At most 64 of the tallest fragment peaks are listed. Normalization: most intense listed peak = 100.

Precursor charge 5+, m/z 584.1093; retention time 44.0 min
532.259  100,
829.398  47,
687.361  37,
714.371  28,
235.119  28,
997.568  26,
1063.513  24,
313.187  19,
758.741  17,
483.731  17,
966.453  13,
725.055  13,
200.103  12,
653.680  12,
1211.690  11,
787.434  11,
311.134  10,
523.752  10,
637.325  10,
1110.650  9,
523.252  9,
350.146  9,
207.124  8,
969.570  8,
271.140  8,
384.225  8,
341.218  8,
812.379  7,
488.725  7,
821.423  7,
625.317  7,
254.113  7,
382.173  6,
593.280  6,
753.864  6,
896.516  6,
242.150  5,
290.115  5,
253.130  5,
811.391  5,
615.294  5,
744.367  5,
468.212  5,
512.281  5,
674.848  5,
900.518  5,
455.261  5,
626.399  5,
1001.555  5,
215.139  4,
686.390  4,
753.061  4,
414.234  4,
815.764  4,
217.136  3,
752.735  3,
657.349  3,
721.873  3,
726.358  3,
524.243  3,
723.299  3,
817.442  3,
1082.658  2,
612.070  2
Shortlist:
- ALQAAGMTITTIRDVTPIPHN[Deamidated]GC[Carbamidomethyl]RPPK (confidence 0.99)
Elemental formula: C125H210N38O38S2; Theoretical neutral mass: 2915.5110 Da; Share of listed intensity explained: 70%; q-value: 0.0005; Protein: Small ribosomal subunit protein uS11 (rpsK, B8H4F7); Position in protein: 99-125; Protein's organism: Caulobacter vibrioides; Measured neutral mass: 2915.510 Da; Order not shown by the fragments: A1-Q3, T11-T16, P17-I18, C23-R24, P25-K27
Matched peaks: {"200.103": "int QA", "207.124": "int PH-CO", "215.139": "int TI", "235.119": "int PH", "242.150": "int LQ", "271.140": "int QAA", "290.115": "int GMT", "313.187": "b3", "341.218": "y3", "350.146": "int PHN[Deamidated]", "384.225": "b4", "455.261": "b5", "483.731": "y8(2+)", "512.281": "b6", "532.259": "y9(2+)", "625.317": "b7-H2O", "637.325": "y11(2+)", "653.680": "y17(3+)", "657.349": "y5", "687.361": "y18(3+)", "714.371": "y6", "723.299": "int PHN[Deamidated]GC[Carbamidomethyl]R", "725.055": "y19(3+)", "726.358": "b8-H2O", "744.367": "b8", "758.741": "y20(3+)", "812.379": "y7-NH3", "821.423": "y22(3+)", "829.398": "y7", "966.453": "y8", "1063.513": "y9"}

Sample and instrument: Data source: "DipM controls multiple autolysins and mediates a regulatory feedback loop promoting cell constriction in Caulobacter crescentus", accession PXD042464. The biological material was derived from Caulobacter vibrioides. Conditions of this sample: strain: NA1000 derivative; material: cells; extract: anti-FLAG co-immunoprecipitation after formaldehyde crosslinking. The proteins underwent trypsin digestion. Tandem mass spectra were obtained on Q Exactive Plus by means of HCD fragmentation.